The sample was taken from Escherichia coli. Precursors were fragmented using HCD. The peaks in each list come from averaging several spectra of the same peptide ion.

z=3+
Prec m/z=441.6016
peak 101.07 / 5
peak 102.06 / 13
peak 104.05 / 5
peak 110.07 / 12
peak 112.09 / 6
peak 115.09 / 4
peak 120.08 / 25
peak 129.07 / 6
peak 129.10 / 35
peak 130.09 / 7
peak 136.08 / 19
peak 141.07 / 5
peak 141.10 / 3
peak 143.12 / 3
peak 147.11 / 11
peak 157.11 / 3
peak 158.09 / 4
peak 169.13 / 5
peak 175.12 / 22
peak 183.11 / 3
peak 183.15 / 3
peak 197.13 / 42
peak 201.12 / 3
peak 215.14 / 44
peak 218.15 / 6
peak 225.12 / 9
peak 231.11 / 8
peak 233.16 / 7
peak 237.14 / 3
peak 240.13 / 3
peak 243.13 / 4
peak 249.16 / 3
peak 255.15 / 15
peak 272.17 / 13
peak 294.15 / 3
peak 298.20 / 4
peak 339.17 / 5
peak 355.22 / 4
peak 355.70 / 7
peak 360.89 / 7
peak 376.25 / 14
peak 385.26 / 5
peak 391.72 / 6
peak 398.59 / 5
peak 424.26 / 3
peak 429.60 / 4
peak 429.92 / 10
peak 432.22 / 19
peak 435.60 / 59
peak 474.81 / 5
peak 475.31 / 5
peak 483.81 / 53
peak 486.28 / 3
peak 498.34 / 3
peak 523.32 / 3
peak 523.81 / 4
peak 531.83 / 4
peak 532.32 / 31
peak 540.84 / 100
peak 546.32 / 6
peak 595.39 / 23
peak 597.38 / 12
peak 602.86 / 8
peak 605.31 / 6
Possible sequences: {"ELNSKRPLLPR": "firm, 99%"}
Bonds covered: 9 of 10
Organism: Escherichia coli
Residues the ladder does not order: S4-K5
Identified fragments:
540.84 y9++
435.60 precursor-H2O+++
483.81 y8++
215.14 a2
532.32 y9-NH3++
595.39 y5
175.12 y1
255.15 y2-NH3
376.25 y6++
102.06 a1
272.17 y2
597.38 y10++
225.12 b2-H2O
360.89 y9+++
355.70 b6-H2O++
112.09 imm R-NH3
339.17 b3-H2O
398.59 y10+++
385.26 y3
475.31 y8-H2O++ M+1
474.81 y8-H2O++
243.13 b2
158.09 y1-NH3
531.83 y9-H2O++
298.20 y5++
157.11 y1-H2O
498.34 y4
486.28 int NSKR